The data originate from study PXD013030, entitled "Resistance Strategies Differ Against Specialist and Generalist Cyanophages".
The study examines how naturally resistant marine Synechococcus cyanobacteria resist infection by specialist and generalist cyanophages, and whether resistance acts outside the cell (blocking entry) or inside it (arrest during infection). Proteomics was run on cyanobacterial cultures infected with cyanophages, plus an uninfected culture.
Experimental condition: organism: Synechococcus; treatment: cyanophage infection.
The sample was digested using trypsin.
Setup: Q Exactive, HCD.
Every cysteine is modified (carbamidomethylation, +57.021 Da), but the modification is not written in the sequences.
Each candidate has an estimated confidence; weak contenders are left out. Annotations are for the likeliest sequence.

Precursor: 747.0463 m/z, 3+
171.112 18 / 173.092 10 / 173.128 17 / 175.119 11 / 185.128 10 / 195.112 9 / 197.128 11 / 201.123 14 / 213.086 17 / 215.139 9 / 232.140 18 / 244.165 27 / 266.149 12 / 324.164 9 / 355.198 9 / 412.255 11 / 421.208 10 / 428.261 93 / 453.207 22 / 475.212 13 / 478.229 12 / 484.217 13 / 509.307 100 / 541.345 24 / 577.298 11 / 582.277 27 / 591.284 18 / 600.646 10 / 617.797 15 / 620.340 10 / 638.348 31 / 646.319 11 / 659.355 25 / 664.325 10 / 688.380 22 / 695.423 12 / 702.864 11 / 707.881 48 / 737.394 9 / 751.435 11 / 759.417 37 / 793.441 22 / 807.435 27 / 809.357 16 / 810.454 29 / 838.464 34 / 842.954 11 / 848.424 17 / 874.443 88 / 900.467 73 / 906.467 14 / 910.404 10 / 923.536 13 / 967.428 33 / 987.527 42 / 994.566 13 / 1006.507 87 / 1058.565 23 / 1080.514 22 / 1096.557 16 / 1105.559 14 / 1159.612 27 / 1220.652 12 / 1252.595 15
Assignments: {"175.12": "y1 +R", "232.14": "y2 +G", "428.26": "y4 +PV", "541.35": "y5 +I", "688.38": "y6 +M[Oxidation]", "759.42": "y7 +A", "874.44": "y8 +D", "987.53": "y9 +I", "1058.57": "y10 +A", "1159.61": "y11 +T", "324.16": "b3 +SVH", "453.21": "b4 +E", "809.36": "b7 +PMQ", "910.40": "b8 +T", "967.43": "b9 +G", "484.22": "b9 2+", "1080.51": "b10 +I", "591.28": "b11 2+ +T", "1252.60": "b12 +A", "695.42": "y7-CH4SO", "994.57": "y10-CH4SO", "475.21": "b9-H2O 2+", "582.28": "b11-H2O 2+", "617.80": "b12-H2O 2+", "171.11": "int GI", "173.09": "int TA", "185.13": "int AI", "197.13": "int PV", "215.14": "int IT"}
Proposed peptides:
1) SVHEPMQTGITAIDAM[Oxidation]IPVGR, probability 99%
Mods: oxidation on M16 | Cleavages seen: 15 of 20 | Residues whose order the peaks leave open: S1-H3, P5-Q7, P18-V19